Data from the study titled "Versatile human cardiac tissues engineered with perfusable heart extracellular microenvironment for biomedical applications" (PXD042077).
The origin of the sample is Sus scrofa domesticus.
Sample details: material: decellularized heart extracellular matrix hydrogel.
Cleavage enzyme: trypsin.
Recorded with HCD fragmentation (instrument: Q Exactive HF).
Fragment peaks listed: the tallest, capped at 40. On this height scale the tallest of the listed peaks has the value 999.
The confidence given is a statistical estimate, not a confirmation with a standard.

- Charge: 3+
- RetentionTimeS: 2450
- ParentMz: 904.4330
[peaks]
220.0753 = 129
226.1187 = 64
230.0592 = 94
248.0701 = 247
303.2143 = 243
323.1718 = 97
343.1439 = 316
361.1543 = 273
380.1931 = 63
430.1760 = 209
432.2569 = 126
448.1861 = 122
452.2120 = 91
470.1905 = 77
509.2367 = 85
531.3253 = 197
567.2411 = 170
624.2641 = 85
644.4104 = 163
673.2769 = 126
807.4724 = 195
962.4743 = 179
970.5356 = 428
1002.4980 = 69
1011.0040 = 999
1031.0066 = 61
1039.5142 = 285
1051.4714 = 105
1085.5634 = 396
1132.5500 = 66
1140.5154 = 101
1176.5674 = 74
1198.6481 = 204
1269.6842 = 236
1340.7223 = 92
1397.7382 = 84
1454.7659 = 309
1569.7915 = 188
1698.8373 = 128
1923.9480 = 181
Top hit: C[+57.0215]SLSWGPPQEDGGAAIDYYIVEKR
Match confidence: firm
Competing matches: none in contention
Share of listed intensity explained: 95%
Cleavages seen: 20 of 23
Measured neutral mass: 2710.277 Da
Ions assigned: 303.21: y2, 432.26: y3, 531.33: y4, 644.41: y5, 807.47: y6, 970.54: y7, 1085.56: y8, 1198.65: y9, 1269.68: y10, 1340.72: y11, 1397.74: y12, 1454.77: y13, 1569.79: y14, 1698.84: y15, 1923.95: y17, 962.47: y17^2, 1011.00: y18^2, 1039.51: y19^2, 1132.55: y20^2, 248.07: b2, 361.15: b3, 448.19: b4, 1002.50: y18-17^2, 1031.01: y19-17^2, 230.06: b2-18, 343.14: b3-18, 430.18: b4-18, 673.28: b6-18, 220.08: a2, 226.12: int. PQ, 323.17: int. PPQ, 380.19: int. GPPQ, 452.21: int. PPQE, 470.19: int. PQED, 567.24: int. PPQED, 624.26: int. PPQEDG